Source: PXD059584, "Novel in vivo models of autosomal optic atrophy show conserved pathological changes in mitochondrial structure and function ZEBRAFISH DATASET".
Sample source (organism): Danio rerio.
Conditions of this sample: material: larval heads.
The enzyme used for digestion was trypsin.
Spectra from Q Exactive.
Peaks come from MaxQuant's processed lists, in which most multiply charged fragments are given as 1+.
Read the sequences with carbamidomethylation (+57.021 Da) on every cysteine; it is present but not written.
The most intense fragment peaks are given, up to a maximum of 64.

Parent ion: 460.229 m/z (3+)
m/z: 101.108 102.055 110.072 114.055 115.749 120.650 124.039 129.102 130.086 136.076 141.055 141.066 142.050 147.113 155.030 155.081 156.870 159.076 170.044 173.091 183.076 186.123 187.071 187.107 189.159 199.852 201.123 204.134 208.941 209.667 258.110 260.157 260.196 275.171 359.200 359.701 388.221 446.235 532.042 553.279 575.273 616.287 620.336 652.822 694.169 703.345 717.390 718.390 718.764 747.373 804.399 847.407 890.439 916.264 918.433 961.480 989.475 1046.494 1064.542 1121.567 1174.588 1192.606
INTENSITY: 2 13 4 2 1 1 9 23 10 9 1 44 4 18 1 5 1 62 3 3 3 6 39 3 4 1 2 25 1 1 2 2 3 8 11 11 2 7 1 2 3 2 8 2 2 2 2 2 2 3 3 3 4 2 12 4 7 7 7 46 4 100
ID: GEAGYRGLEGNAGK
Reliability: high
Could also be: none
Elemental formula: C57H91N19O21
Matched intensity: 68%
From protein: Collagen alpha-2(I) chain isoform X1 (col1a2, Q6IQX2)
Residues: 648-661
Explained peaks: y1+ (147.11), y2+ (204.13), y3+ (275.17), y5+ (446.24), y6+ (575.27), y10+ (1064.54), y11+ (1121.57), y12+ (1192.61), b2+ (187.07), b3+ (258.11), b8+ (804.40), y1-H2O+ (129.10), y1-NH3+ (130.09), y2-H2O+ (186.12), y2-NH3+ (187.11), y12-H2O+ (1174.59), b6-H2O+ (616.29), a2+ (159.08), imm(K) (101.11), imm(E) (102.06), imm(Y) (136.08)